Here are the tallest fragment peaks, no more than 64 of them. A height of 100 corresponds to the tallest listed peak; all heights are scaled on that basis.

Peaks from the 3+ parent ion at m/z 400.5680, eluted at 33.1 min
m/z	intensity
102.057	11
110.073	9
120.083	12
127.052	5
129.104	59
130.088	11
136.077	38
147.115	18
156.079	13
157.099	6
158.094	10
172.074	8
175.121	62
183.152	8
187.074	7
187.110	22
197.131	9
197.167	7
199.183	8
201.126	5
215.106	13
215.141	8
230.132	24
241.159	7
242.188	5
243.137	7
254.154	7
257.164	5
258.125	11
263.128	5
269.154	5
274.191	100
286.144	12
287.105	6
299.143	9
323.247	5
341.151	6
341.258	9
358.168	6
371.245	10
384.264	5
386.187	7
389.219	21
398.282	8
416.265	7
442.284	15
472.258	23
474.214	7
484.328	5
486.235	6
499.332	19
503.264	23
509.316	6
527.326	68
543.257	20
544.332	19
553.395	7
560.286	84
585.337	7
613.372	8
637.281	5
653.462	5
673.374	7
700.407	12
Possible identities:
1. KIVGEIGNDVR (confident, 99%)
Modifications: none | Calculated monoisotopic mass: 1198.6670 Da | Mass error: +12.6 ppm | Share of listed intensity explained: 63% | Bonds covered: 9 of 10 | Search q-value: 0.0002 | Organism: Leuconostoc gasicomitatum | Order not shown by the fragments: K1-I2
Peak identities: y2+ 274.191 | y5+ 560.286 | b5+ 527.326 | y1+ 175.121 | int. VG-CO 129.104 | y4+ 503.264 | int. DV-CO 187.110 | y3+ 389.219 | y5-NH3+ 543.257 | a5+ 499.332 | int. DV 215.106 | int. VGE 286.144 | immonium E 102.057 | y1-NH3+ 158.094 | b3+ 341.258 | int. GN 172.074 | int. EI-CO 215.141 | b4+ 398.282 | int. GE 187.074 | y6+ 673.374 | int. EI 243.137 | int. VG 157.099 | b5-H2O+ 509.316 | int. GND 287.105 | y4-NH3+ 486.235 | y2-NH3+ 257.164 | b3-H2O+ 323.247 | b2+ 242.188

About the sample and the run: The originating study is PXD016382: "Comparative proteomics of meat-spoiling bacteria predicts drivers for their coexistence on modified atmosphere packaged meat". Sample details: material: bacterial cells; medium: meat simulation medium; time: exponential growth phase. Proteolysis: trypsin. MS2 spectra: HCD, acquired on Q Exactive HF-X.